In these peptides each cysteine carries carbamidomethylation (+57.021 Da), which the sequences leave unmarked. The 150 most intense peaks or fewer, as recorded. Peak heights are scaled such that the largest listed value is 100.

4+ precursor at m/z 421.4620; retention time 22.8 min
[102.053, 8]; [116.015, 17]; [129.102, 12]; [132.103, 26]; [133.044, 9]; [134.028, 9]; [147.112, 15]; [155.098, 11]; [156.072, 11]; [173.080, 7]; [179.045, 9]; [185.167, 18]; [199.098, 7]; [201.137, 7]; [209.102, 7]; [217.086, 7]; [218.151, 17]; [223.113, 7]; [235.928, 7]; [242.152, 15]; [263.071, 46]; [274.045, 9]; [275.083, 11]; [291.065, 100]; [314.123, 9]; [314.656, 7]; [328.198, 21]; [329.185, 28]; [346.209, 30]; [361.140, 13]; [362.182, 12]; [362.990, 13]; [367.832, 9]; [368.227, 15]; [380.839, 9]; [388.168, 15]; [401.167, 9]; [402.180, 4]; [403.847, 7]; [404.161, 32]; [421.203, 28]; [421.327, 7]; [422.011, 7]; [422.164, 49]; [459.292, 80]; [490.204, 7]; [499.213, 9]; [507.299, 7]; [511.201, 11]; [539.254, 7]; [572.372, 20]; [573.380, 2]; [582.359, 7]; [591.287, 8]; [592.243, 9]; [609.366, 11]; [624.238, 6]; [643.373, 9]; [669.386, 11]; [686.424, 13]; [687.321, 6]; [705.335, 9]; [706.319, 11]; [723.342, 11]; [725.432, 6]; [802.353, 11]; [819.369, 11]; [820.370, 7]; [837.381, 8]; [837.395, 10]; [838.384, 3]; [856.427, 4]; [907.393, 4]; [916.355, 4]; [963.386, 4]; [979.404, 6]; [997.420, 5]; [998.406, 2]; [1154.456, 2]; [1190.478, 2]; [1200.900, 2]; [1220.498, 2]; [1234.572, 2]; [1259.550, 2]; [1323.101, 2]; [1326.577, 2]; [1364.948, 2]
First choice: LVHSDGNNCNILQAK
Chance of being right: 99%
Error: -1.0 ppm
Bonds covered: 8 of 14
Protein's organism: Ornithodoros moubata
Precursor neutral mass: 1681.819 Da
Identified fragments:
147.112,y1
218.151,y2
346.209,y3
459.292,y4
572.372,y5
686.424,y6
723.342,b7
362.182,b7^2+
837.381,b8
997.420,b9
499.213,b9^2+
129.102,y1-H2O
328.198,y3-H2O
329.185,y3-NH3
669.386,y6-NH3
591.287,b6-H2O
705.335,b7-H2O
706.319,b7-NH3
819.369,b8-H2O
979.404,b9-H2O
490.204,b9-H2O^2+
185.167,a2
388.168,int. CNI
133.044,imm. C(cam)
573.380,y5 isotope
820.370,b8-H2O isotope
838.384,b8 isotope

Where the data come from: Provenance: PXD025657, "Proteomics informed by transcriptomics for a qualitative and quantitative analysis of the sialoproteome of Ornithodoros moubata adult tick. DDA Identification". The sample was obtained from Ornithodoros moubata. Conditions of this sample: material: saliva; time: adult. The proteins were cleaved with trypsin. Mass spectrometer used: TripleTOF 6600.